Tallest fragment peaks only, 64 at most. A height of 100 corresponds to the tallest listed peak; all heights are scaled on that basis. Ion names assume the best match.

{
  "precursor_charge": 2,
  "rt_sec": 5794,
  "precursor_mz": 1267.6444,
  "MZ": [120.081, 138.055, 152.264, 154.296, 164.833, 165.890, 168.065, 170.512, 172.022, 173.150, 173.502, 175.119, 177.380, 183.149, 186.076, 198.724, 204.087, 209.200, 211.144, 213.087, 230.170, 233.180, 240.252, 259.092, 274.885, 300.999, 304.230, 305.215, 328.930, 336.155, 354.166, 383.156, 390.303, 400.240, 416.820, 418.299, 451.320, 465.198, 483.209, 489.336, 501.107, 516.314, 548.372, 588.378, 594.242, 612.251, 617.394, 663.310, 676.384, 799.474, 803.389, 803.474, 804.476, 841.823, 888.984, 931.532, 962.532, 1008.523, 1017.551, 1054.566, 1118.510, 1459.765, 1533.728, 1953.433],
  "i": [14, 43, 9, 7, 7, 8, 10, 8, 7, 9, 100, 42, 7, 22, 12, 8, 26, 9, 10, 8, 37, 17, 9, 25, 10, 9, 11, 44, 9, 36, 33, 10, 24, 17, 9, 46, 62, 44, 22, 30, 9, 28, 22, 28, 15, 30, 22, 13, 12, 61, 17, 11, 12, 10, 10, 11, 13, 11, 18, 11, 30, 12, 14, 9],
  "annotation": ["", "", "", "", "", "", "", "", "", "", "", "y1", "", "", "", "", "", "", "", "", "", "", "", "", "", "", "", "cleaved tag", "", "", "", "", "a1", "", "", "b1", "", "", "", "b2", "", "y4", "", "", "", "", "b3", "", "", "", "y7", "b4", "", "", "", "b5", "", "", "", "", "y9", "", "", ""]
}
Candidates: {"[+304.2071]-IAQWQASVLDWEGDDILDR": 0.99}
PTMs: a TMTpro tag on the N-terminus
Chemical formula: C107[13C]7H173N27[15N]2O36
Calculated mass: 2533.2774 Da
Observed mass: 2533.274 Da

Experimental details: The sample was taken from Rattus norvegicus. Conditions of this sample: material: whole brain. enzyme=trypsin. The measurements used Orbitrap Fusion as the mass spectrometer and HCD for fragmentation.